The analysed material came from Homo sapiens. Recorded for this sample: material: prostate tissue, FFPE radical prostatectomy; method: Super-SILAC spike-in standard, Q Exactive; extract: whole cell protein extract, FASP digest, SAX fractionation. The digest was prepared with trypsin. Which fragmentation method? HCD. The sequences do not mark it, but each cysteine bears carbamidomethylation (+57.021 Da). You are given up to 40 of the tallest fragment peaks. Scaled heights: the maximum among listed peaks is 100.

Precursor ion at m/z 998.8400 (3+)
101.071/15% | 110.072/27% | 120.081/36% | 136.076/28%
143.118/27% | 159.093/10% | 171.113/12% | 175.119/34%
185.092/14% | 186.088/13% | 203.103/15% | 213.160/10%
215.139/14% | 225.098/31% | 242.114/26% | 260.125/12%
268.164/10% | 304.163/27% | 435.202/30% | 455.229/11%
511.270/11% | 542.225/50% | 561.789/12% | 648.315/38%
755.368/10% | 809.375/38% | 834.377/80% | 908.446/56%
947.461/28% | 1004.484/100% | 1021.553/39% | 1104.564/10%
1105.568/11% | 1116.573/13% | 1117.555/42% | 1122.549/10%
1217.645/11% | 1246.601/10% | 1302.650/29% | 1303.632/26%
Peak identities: 175.119 = y1+ +R, 304.163 = y2+ +E, 435.202 = y3+ +M, 648.315 = y5+ +NV, 834.377 = y7+ +GE, 947.461 = y8+ +L, 1004.484 = y9+ +G, 1302.650 = y12+ +GQL, 225.098 = b2+ +SH, 542.225 = b5+ +STE, 809.375 = b8+ +PGL, 908.446 = b9+ +V, 511.270 = b10++ +L, 561.789 = b11++ +T, 1104.564 = b11-H2O+, 1217.645 = b12-H2O+, 143.118 = GL-CO internal, 171.113 = GL internal, 186.088 = GQ internal, 213.160 = LV internal, 215.139 = LT internal, 268.164 = PGL internal, 101.071 = Imm-Q, 110.072 = Imm-H, 1105.568 = b11-H2O+ 13C
Leading candidate: SHSTEPGLVLTLGQGDVGQLGLGENVMER picked at isotope +1 (prob. 90%)
Chemical formula: C126H209N37O45S | Calculated monoisotopic mass: 2992.4924 Da | Explained intensity: 70% | Bonds covered: 14 of 28 | From protein: Regulator of chromosome condensation (RCC1, P18754)